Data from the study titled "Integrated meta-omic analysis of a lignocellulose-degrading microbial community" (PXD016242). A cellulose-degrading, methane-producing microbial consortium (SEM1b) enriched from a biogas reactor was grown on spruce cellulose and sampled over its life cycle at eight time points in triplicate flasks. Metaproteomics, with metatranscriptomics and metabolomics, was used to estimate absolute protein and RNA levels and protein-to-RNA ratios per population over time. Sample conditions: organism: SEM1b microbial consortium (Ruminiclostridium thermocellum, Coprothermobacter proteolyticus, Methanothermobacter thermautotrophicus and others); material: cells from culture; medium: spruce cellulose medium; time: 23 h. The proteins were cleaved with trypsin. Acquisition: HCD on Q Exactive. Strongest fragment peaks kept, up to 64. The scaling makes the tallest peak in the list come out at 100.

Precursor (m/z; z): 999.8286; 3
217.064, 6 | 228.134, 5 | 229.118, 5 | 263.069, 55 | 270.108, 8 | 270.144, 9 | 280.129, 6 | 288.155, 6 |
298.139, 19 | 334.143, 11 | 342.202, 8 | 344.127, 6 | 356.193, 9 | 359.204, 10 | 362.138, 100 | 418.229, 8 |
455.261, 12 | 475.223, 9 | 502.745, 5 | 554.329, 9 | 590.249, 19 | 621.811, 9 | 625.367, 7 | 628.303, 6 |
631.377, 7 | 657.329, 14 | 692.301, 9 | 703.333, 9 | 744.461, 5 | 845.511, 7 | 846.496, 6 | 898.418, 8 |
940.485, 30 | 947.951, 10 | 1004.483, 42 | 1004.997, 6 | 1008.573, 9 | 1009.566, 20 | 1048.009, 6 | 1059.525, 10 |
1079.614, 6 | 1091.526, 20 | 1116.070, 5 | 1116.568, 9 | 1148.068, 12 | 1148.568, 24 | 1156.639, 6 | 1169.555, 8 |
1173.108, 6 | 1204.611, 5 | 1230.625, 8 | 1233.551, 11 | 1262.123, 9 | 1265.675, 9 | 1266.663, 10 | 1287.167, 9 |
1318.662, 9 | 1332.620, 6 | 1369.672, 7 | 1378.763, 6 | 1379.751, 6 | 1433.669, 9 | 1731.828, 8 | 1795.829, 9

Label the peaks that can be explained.
y3	359.204
y6	692.301
y9	1004.483
y9^2	502.745
y11	1233.551
y12	1332.620
y13	1433.669
y16	1795.829
y16^2	898.418
y17^2	947.951
y19^2	1048.009
y20^2	1091.526
y21^2	1148.068
y22^2	1204.611
y23^2	1262.123
y24^2	1318.662
b2	263.069
b3	362.138
b4	475.223
b5	590.249
b6	703.333
y6-CH4SO	628.303
y9-CH4SO	940.485
y11-CH4SO	1169.555
y13-CH4SO	1369.672
y16-CH4SO	1731.828
y20-CH4SO^2	1059.525
y21-CH4SO^2	1116.070
b3-CH4SO	298.139
b3-H2O	344.127
a3	334.143
int. LD	229.118
int. LSS-H2O	270.144
int. LSS	288.155
int. LDL	342.202
y21-CH4SO^2+i	1116.568
y21^2+i	1148.568

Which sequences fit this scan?
M[Oxidation]DVLDLLSSLVSFQTVNDPSKGEM[Oxidation]PSR
Chance of being right: 99%

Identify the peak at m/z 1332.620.
m/z 1332.620: y12, the last 12 residues (VNDPSKGEMPSR), charge 1+.

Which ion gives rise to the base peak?
That peak, m/z 362.138, is b3: the first 3 residues (MDV), charge 1+.

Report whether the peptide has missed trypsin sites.
Missed after K21; count 1.